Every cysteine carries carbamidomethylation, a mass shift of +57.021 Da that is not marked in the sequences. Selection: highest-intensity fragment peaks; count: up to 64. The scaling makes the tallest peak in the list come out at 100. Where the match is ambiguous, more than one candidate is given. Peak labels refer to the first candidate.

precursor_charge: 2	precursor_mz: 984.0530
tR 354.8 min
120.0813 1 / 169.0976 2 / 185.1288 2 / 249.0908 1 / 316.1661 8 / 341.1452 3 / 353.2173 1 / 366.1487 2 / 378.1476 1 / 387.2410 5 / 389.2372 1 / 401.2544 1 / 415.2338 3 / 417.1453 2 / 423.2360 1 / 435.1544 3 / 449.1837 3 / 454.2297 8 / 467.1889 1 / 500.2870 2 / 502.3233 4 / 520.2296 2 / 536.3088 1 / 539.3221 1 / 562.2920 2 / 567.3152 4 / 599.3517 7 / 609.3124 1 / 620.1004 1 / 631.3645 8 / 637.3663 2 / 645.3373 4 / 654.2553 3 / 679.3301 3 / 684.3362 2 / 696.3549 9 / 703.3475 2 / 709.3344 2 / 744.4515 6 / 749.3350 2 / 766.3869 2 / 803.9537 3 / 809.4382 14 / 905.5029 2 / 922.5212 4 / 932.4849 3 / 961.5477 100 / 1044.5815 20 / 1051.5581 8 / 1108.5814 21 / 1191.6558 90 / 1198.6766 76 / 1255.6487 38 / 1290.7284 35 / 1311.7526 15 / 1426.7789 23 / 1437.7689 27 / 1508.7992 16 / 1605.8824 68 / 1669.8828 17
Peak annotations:
y3 +FTR: 423.24
y5 +TI: 637.37
y8 +PNL: 961.55
y9 +M[Oxidation]: 1108.58
y10 +F: 1255.65
y14: 1669.88
b2 +IA: 185.13
y9-CH4SO: 1044.58
y10-CH4SO: 1191.66
y11-CH4SO: 1290.73
y14-CH4SO: 1605.88
internal PAF: 316.17
internal ALPA: 353.22
internal PAFV: 415.23
internal PNLTI: 539.32
internal PAFVFM[Oxidation]: 709.33
imm F: 120.08
Interpretation: IALPAFVFM[Oxidation]PNLTIFTR 0.90
PTMs: oxidation on M9
Chemical formula: C95H147N21O22S
Precursor mass error: +8.3 ppm
Backbone bonds with an ion: 7 of 16
Taxon: Toxoplasma gondii
Precursor neutral mass: 1966.091 Da

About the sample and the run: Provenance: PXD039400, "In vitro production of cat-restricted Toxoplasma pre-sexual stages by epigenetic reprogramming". Species in the dataset: Homo sapiens and Toxoplasma gondii RH. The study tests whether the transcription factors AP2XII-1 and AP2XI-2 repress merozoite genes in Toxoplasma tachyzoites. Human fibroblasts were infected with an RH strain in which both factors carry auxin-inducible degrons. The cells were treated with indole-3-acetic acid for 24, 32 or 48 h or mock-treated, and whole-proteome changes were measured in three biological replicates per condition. Conditions of this sample: strain: RH AP2XII-1 mAID / AP2XI-2 mAID; material: infected human foreskin fibroblast cells; genotype: AP2XII-1 and AP2XI-2 conditional double knockdown (auxin-inducible degron); treatment: indole-3-acetic acid (AP2 depletion); time: 48 h; medium: DMEM with 10% fetal bovine serum. The digest was prepared with trypsin. Data were collected on Q Exactive HF.